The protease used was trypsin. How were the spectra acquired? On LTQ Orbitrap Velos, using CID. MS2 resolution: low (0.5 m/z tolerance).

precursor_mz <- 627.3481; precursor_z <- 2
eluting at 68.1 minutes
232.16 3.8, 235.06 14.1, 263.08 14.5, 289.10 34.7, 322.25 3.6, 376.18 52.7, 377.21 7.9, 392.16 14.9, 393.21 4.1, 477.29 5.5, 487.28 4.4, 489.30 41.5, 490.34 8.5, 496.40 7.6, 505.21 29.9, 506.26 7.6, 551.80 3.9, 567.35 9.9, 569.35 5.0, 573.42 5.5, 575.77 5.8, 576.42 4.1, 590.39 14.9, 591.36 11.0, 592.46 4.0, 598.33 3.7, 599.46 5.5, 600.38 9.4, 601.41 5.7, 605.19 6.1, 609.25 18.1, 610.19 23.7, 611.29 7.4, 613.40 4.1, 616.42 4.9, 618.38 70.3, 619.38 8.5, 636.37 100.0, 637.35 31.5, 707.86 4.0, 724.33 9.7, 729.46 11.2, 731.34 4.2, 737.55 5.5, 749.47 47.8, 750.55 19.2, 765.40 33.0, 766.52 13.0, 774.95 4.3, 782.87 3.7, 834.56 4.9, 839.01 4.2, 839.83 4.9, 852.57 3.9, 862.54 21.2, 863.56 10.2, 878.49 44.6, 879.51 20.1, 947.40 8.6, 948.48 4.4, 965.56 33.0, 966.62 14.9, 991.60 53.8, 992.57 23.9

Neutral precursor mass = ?
Taking the proton mass 1.00728 off the m/z and then multiplying by 2 gives 1252.682 Da.

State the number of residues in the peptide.
Residues: 11.

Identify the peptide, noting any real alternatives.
{"YVELLFLSGGR": "secure"}

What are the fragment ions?
232.16 (y2), 235.06 (a2), 263.08 (b2), 289.10 (y3), 376.18 (y4), 377.21 (y4 13C), 392.16 (b3), 393.21 (b3 13C), 477.29 (a4), 487.28 (b4-H2O), 489.30 (y5), 490.34 (y5 13C), 496.40 (y9^2+), 505.21 (b4), 506.26 (b4 13C), 590.39 (a5), 600.38 (b5-H2O), 636.37 (y6), 637.35 (y6 13C), 731.34 (y7-H2O), 749.47 (y7), 750.55 (y7 13C), 765.40 (b6), 766.52 (b6 13C), 862.54 (y8), 863.56 (y8 13C), 878.49 (b7), 879.51 (b7 13C), 965.56 (b8), 966.62 (b8 13C), 991.60 (y9), 992.57 (y9 13C)

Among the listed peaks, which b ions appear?
b2, b3, b4, b6, b7 and b8.

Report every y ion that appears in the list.
y2, y3, y4, y5, y6, y7, y8 and y9.

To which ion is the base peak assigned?
m/z 636.37 is identified as y6, representing the last 6 residues (FLSGGR), charge 1+.

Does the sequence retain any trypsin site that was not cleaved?
No missed cleavages.